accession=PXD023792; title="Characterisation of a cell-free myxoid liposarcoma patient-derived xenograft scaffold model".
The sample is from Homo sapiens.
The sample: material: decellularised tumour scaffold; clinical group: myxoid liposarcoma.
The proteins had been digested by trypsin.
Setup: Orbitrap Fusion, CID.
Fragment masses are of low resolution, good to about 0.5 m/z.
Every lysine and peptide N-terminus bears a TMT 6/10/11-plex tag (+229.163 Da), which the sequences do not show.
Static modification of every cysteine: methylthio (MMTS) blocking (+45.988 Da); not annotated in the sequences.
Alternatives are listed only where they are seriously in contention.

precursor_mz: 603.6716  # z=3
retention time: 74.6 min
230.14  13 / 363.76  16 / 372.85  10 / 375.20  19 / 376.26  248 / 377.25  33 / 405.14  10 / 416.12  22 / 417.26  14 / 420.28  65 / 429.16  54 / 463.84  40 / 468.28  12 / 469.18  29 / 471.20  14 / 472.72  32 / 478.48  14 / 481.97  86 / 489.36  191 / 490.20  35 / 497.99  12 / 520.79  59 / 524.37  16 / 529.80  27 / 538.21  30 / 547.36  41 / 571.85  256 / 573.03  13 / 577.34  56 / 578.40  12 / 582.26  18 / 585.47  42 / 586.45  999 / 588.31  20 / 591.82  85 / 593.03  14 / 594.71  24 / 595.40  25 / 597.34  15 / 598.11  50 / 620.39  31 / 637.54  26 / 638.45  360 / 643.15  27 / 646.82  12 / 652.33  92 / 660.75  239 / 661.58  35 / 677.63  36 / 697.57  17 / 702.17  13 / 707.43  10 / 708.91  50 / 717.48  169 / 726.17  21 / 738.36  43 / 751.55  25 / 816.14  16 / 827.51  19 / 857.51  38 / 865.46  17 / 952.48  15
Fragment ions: y1 376.26; y1 iso1 377.25; b6-H2O(2+) 420.28; b7-H2O(2+) 463.84; b7(2+) 472.72; y2 489.36; y2 iso1 490.20; b8-H2O(2+) 520.79; b8(2+) 529.80; b9-H2O(2+) 577.34; b9(2+) 586.45; y3-H2O 620.39; y3 638.45; b10(2+) 660.75; b11(2+) 717.48; y4 751.55; b6 857.51
Best match: TSPQTLSNLCLK [almost certain, 99%]
Molecular formula: C72[13C]8H139N17[15N]2O23S2
Calculated mass: 1807.9942 Da
Bond coverage: 6 of 11
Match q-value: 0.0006
Neutral mass: 1807.993 Da
Order not fixed by the main ion series: T1-L6